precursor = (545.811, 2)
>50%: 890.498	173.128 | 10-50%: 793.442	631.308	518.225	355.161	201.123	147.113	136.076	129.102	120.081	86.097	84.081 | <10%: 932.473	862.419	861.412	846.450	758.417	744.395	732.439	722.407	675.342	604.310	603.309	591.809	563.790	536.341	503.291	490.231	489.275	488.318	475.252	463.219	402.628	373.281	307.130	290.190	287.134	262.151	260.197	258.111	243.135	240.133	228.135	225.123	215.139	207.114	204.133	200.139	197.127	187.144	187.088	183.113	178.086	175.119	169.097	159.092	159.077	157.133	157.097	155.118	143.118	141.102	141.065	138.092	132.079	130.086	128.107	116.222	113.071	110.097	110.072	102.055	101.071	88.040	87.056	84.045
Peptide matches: {"TVPAE(cam)YILK": "90%"}
Modifications: carbamidomethylation on E5; Calculated monoisotopic mass: 1089.6070 Da; Backbone bonds with an ion: 7 of 8; Observed mass: 1089.607 Da; Order not shown by the fragments: T1-V2
Annotated peaks: y7 at 890.498, a2 at 173.128, imm(L/I) at 86.097, y1-H2O at 129.102, y6 at 793.442, y1 at 147.113, b2 at 201.123, imm(K-NH3) at 84.081, imm(Y) at 136.076, int PAE(cam)Y at 518.225, int PAE(cam)YI at 631.308, int PAE(cam) at 355.161, y1-NH3 at 130.086, y5 at 722.407, int PA-CO at 141.102, int PA at 169.097, y4 at 536.341, y2 at 260.197, b2-H2O at 183.113, int PAE(cam)YIL at 744.395, y3 at 373.281, int AE(cam) at 258.111, int VP at 197.127, int E(cam)YI at 463.219

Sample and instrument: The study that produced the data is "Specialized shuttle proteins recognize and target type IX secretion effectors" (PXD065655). Taxonomy: Flavobacterium johnsoniae. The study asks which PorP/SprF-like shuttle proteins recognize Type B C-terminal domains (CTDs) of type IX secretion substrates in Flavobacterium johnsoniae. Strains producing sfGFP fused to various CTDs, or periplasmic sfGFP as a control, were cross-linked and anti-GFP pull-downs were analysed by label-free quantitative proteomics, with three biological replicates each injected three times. The protease used was trypsin. The instrument was Q Exactive Plus. Fragments with a clear isotope pattern were recalculated as singly charged ions.